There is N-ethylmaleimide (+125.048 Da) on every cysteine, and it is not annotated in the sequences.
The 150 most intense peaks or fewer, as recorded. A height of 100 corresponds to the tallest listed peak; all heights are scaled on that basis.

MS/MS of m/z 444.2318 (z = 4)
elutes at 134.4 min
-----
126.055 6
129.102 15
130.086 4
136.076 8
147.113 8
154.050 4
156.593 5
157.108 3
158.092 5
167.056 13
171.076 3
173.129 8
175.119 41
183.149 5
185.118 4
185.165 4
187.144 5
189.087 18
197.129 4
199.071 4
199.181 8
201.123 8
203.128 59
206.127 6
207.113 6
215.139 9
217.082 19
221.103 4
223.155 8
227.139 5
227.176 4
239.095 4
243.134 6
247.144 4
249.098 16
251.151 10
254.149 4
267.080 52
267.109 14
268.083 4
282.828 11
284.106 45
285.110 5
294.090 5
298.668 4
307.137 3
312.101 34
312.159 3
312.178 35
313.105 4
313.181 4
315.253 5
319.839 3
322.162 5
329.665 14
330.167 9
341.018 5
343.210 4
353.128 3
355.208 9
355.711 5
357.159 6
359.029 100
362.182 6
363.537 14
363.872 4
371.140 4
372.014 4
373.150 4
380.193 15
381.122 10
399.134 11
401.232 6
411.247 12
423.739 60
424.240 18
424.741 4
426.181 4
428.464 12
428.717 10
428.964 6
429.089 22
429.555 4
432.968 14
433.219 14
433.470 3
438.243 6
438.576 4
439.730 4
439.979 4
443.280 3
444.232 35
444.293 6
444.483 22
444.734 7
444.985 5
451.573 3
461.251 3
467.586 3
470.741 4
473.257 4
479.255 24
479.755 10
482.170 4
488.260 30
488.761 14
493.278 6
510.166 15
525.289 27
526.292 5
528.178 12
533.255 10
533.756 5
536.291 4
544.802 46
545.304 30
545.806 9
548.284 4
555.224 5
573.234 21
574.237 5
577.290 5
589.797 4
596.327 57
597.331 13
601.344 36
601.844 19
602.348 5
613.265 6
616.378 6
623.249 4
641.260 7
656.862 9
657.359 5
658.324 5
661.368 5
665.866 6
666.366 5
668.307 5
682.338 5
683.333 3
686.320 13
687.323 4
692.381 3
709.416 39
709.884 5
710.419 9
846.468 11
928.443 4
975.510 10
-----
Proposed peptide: CKSEIIEHLANVHR
Conf.: very strong
Modifications: only the fixed ones | Error: -0.6 ppm | Matched intensity: 59% | Bond coverage: 12 of 13 | Protein: non-specific serine/threonine protein kinase (sti, M9PI41) | Taxon: Drosophila melanogaster
Annotated peaks: 175.119 (y1 +R), 312.178 (y2 +H), 156.593 (y2(2+)), 411.247 (y3 +V), 206.127 (y3(2+)), 525.289 (y4 +N), 596.327 (y5 +A), 298.668 (y5(2+)), 709.416 (y6 +L), 355.208 (y6(2+)), 846.468 (y7 +H), 423.739 (y7(2+)), 282.828 (y7(3+)), 975.510 (y8 +E), 488.260 (y8(2+)), 544.802 (y9(2+) +I), 363.537 (y9(3+)), 601.344 (y10(2+) +I), 401.232 (y10(3+)), 665.866 (y11(2+) +E), 473.257 (y12(3+) +S), 357.159 (b2 +CK), 573.234 (b4 +SE), 686.320 (b5 +I), 928.443 (b7 +IE), 533.255 (b8(2+) +H), 589.797 (b9(2+) +L), 682.338 (b11(2+) +AN), 157.108 (y1-H2O), 158.092 (y1-NH3), 692.381 (y6-NH3), 479.255 (y8-H2O(2+)), 536.291 (y9-NH3(2+)), 656.862 (y11-H2O(2+)), 426.181 (b3-H2O), 555.224 (b4-H2O), 668.307 (b5-H2O), 658.324 (a5), 439.730 (p-H2O(4+)), 439.979 (p-NH3(4+)), 444.232 (p(4+)), 189.087 (int SE-CO), 199.071 (int SE-H2O), 199.181 (int II-CO), 215.139 (int EI-CO), 217.082 (int SE), 223.155 (int HL-CO), 227.176 (int II), 243.134 (int EI), 249.098 (int EH-H2O), 251.151 (int HL), 267.109 (int EH), 330.167 (int SEI), 362.182 (int IEH-H2O), 380.193 (int IEH), 493.278 (int IIEH), 313.181 (y2 M+1), 355.711 (y6(2+) M+1), 363.872 (y9(3+) M+1), 424.240 (y7(2+) M+1), 424.741 (y7(2+) M+2), 444.483 (p(4+) M+1), 444.734 (p(4+) M+2), 444.985 (p(4+) M+3), 479.755 (y8-H2O(2+) M+1), 488.761 (y8(2+) M+1), 526.292 (y4 M+1), 533.756 (b8(2+) M+1), 545.304 (y9(2+) M+1), 545.806 (y9(2+) M+2), 574.237 (b4 M+1), 597.331 (y5 M+1), 601.844 (y10(2+) M+1), 602.348 (y10(2+) M+2), 657.359 (y11-H2O(2+) M+1), 666.366 (y11(2+) M+1), 687.323 (b5 M+1), 710.419 (y6 M+1)

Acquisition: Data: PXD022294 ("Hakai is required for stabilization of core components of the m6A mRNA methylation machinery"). This sample is of Drosophila melanogaster origin. The sample: strain: S2R+; material: cells; genotype: control knockdown (lacZ dsRNA). The protease used was trypsin. Fragment spectra were generated by HCD and measured on Q Exactive Plus.